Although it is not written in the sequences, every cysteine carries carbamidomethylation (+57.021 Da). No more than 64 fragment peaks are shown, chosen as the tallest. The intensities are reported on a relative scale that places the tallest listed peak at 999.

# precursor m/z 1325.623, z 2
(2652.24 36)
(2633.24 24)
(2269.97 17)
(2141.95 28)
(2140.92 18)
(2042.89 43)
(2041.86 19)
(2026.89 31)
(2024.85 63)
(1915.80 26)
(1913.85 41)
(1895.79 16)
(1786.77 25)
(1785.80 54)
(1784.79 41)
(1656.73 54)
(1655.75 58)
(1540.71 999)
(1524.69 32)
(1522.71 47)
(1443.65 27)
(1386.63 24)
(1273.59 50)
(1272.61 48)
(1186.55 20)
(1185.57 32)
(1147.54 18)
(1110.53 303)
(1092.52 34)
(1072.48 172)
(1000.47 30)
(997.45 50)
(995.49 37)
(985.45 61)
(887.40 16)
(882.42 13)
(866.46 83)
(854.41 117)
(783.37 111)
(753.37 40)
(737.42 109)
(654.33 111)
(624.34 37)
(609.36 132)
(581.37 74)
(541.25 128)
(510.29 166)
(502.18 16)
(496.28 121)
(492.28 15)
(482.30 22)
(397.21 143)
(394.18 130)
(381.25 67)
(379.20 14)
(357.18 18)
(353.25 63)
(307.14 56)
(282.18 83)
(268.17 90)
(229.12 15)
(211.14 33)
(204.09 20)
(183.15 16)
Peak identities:
m/z 307.14: y2 +CK
m/z 394.18: y3 +S
m/z 541.25: y4 +F
m/z 654.33: y5 +L
m/z 783.37: y6 +E
m/z 854.41: y7 +A
m/z 985.45: y8 +M
m/z 1072.48: y9 +S
m/z 1185.57: y10 +L
m/z 1272.61: y11 +S
m/z 1386.63: y12 +N
m/z 1443.65: y13 +G
m/z 1540.71: y14 +P
m/z 1655.75: y15 +D
m/z 1784.79: y16 +E
m/z 1913.85: y17 +E
m/z 2041.86: y18 +Q
m/z 2269.97: y20 +EV
m/z 211.14: b2 +LP
m/z 282.18: b3 +A
m/z 381.25: b4 +V
m/z 510.29: b5 +E
m/z 609.36: b6 +V
m/z 737.42: b7 +Q
m/z 866.46: b8 +E
m/z 995.49: b9 +E
m/z 1110.53: b10 +D
m/z 1522.71: y14-H2O
m/z 1895.79: y17-H2O
m/z 2024.85: y18-NH3
m/z 492.28: b5-H2O
m/z 1092.52: b10-H2O
m/z 183.15: a2
m/z 353.25: a4
m/z 482.30: a5
m/z 581.37: a6
m/z 229.12: internal VE
m/z 268.17: internal PAV
m/z 357.18: internal EVQ
m/z 397.21: internal PAVE
m/z 496.28: internal PAVEV
m/z 624.34: internal PAVEVQ
m/z 1785.80: y16 13C
Suggested sequence: LPAVEVQEEDPGNSLSMAELFSCK, secure, 99%
Mods: only the fixed ones | Chemical formula: C113H180N28O41S2 | Theoretical neutral mass: 2649.2302 Da | Bonds covered: 21 of 23 | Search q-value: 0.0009

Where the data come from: The sample comes from Danio rerio. Sample conditions: material: regenerating mandible tissue. The proteins underwent trypsin digestion. Data were collected on Q Exactive HF. Fragment peaks have been charge-reduced to 1+ wherever their charge could be determined.